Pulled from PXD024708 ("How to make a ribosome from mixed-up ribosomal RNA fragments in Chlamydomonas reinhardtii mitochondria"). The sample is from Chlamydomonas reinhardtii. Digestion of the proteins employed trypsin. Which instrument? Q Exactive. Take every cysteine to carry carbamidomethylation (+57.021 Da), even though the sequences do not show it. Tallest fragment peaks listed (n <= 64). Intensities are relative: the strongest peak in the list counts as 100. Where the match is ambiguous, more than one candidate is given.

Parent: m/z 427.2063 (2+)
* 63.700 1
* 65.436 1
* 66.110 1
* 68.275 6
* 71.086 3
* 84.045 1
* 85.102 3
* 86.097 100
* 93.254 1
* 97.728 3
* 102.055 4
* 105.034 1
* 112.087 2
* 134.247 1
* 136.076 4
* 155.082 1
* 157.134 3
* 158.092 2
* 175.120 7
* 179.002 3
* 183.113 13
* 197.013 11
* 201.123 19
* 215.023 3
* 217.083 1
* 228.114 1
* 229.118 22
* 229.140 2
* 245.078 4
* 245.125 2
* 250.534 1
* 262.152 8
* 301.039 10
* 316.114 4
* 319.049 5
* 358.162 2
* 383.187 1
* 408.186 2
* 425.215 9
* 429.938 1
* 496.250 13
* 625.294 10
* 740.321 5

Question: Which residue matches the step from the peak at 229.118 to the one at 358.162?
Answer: With a residue mass of 129.043, glutamate (E) matches the gap of 129.044.

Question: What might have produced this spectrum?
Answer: {"LDEAYSR": 0.99}

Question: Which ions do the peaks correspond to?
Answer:
175.12,y_1 +R
262.15,y_2 +S
425.22,y_3 +Y
496.25,y_4 +A
625.29,y_5 +E
740.32,y_6 +D
229.12,b_2 +LD
358.16,b_3 +E
158.09,y_1-NH3
245.13,y_2-NH3
408.19,y_3-NH3
201.12,a_2
217.08,int. DE-CO
245.08,int. DE
316.11,int. DEA
84.05,imm(E-H2O)
86.10,imm(L/I)
102.06,imm(E)
112.09,imm(R-NH3)
136.08,imm(Y)

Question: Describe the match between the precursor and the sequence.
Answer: Error +0.4 ppm vs. calculated m/z 427.2061.

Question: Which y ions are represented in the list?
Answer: y1, y2, y3, y4, y5 and y6.